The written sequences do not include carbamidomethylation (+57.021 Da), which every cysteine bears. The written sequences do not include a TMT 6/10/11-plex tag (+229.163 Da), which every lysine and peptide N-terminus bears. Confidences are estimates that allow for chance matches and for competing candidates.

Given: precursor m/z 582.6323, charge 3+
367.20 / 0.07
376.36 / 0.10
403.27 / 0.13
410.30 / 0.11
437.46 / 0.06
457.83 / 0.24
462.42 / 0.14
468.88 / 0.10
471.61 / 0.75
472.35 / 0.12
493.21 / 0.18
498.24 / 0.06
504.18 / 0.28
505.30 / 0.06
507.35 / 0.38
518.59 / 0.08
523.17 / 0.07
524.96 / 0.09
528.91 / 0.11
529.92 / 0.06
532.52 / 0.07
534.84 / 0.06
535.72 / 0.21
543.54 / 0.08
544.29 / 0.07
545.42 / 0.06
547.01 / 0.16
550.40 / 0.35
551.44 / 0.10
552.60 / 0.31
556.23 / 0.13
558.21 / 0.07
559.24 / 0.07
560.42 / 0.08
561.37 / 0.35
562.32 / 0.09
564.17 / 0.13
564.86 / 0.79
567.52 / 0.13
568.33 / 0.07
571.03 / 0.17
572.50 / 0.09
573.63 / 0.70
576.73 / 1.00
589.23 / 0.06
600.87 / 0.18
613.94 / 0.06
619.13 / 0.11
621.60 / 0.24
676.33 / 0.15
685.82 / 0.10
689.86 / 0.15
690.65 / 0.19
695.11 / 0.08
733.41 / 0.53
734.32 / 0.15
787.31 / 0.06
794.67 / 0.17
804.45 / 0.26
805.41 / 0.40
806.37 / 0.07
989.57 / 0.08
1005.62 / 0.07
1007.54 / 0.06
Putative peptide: HHWDHAGGNEK
Certainty: firm, 99%
Not ruled out: n/a
Explained intensity: 40%
Bond coverage: 7 of 10
Protein match: Hydroxyacylglutathione hydrolase, mitochondrial (Hagh, O35952)
Specificity: one end was not made by the enzyme
Residues whose order the peaks leave open: H2-W3, G8-E10
Assignments:
| m/z | ion |
|---|---|
| 376.36 | y1 +K |
| 676.33 | y4 +GNE |
| 733.41 | y5 +G |
| 804.45 | y6 +A |
| 528.91 | y8(2+) +DH |
| 690.65 | y10(2+) +HW |
| 805.41 | b4 |
| 507.35 | b6(2+) +HA |
| 535.72 | b7(2+) +G |
| 685.82 | b10(2+) +GNE |
| 498.24 | b6-18(2+) |
| 471.61 | y7(2+) or b5(2+) |
| 621.60 | b9(2+) or y9(2+) |
| 576.73 | precursor-18(3+) |
| 734.32 | y5 iso1 |
| 806.37 | b4 iso1 |

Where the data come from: This sample is of Rattus norvegicus origin. Conditions of this sample: strain: Han Wistar (RjHan:WI); time: 12 weeks on diet; diet: CDAA and CSAA animals mixed in one TMT plex. Digestion: trypsin. MS/MS on Orbitrap Fusion Lumos, fragmentation by CID. Fragment tolerance: 0.5 m/z.